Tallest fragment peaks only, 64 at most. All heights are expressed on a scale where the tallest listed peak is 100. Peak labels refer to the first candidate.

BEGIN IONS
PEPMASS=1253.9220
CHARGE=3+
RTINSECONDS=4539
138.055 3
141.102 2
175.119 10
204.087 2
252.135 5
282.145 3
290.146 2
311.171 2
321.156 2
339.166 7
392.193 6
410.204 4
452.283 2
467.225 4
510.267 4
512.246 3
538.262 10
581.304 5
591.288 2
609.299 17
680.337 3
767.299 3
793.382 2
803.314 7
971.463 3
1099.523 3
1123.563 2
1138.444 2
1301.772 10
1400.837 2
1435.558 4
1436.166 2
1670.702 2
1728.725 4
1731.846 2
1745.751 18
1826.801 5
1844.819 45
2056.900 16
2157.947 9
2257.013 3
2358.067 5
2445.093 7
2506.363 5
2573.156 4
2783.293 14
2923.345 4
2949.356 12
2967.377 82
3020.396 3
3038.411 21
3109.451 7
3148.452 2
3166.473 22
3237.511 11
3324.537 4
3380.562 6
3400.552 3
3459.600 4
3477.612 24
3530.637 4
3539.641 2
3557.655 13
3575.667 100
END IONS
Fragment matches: y1 = 175.119, int(PPG) = 252.135, b3 = 282.145, y2 = 290.146, int(PPGS) = 339.166, int(PPGSA) = 410.204, int(PPGSAG) = 467.225, y6 = 767.299, b10 = 793.382, y9 = 1138.444, y15-NH3 = 1728.725, y15 = 1745.751, y16-H2O = 1826.801, y16 = 1844.819, y18 = 2056.900, y19 = 2157.947, y20 = 2257.013, y21 = 2358.067, y22 = 2445.093, y23 = 2573.156, y25 = 2783.293, y27-H2O = 2949.356, y27 = 2967.377, y28-H2O = 3020.396, y28 = 3038.411, y29 = 3109.451, y30-H2O = 3148.452, y30 = 3166.473, y31 = 3237.511, y32 = 3324.537, y35-H2O = 3557.655, y35 = 3575.667
ID: [Acetyl]-AAPPGSAGAAPSPLQSTVTPDVPGRPAEQNETSC[Carbamidomethyl]EDR (prob. 0.95); else [Acetyl]-AAPGPSAGAAPSPLQSTVTPDVPGRPAEQNETSC[Carbamidomethyl]EDR (prob. 0.05)
Two adjacent residues could be the other way round.
Modifications: acetylation on the N-terminus and carbamidomethylation on C34; Calculated mass: 3758.7442 Da; Mass error: -0.0 ppm; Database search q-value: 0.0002; Species: Rattus norvegicus; Observed mass: 3758.744 Da; Order taken from the database: A1-A2, P4-G5, P11-S12, P13-L14, P20-D21, P23-E28, Q29-E31, T32-E35

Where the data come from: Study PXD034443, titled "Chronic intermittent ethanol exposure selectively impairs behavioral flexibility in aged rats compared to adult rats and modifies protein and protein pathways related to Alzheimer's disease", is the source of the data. The sample analysed here came from Rattus norvegicus. Sample conditions: material: hippocampus; time: young adult (8 weeks old at start); tmt mix: ethanol gavage and water gavage rats; fraction: 5. Enzyme: trypsin. MS used: Q Exactive HF.